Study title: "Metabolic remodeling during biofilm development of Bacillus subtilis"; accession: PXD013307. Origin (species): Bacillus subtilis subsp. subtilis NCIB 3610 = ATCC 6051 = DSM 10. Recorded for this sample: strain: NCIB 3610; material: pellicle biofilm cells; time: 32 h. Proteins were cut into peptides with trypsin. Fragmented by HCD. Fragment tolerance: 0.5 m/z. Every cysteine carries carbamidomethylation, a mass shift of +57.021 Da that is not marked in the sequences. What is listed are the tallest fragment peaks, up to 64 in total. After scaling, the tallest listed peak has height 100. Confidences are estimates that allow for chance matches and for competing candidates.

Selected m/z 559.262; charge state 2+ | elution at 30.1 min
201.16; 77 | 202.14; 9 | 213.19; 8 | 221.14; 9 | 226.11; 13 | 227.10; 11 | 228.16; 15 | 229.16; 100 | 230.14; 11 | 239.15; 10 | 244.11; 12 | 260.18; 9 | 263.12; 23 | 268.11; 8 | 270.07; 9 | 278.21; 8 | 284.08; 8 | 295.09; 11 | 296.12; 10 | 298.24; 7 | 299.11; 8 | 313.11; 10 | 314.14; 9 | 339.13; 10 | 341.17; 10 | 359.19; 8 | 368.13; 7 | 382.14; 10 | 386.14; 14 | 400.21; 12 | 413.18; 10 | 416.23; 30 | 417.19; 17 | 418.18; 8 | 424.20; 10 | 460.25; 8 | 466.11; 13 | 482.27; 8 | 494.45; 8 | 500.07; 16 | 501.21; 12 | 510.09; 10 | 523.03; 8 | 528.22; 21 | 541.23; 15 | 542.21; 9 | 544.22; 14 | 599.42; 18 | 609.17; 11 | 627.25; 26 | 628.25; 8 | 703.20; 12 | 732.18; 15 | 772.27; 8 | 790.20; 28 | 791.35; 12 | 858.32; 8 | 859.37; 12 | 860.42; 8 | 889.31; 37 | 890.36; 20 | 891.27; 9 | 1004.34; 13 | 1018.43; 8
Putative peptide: VEVSSDTHPF (confident)
Calculated monoisotopic mass: 1116.5088 Da
Explained intensity: 37%
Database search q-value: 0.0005
Protein: Large ribosomal subunit protein bL31B (rpmE2, O34967)
Residues: 48-57
Organism: Bacillus subtilis
Precursor neutral mass: 1116.509 Da
Cleavage: one end was not made by the enzyme
Peak labels: 201.16 = a2; 229.16 = b2; 263.12 = y2; 382.14 = y3-18; 400.21 = y3; 703.20 = y6; 772.27 = y7-18; 790.20 = y7; 791.35 = y7 M+1; 889.31 = y8; 890.36 = y8 M+1; 1018.43 = y9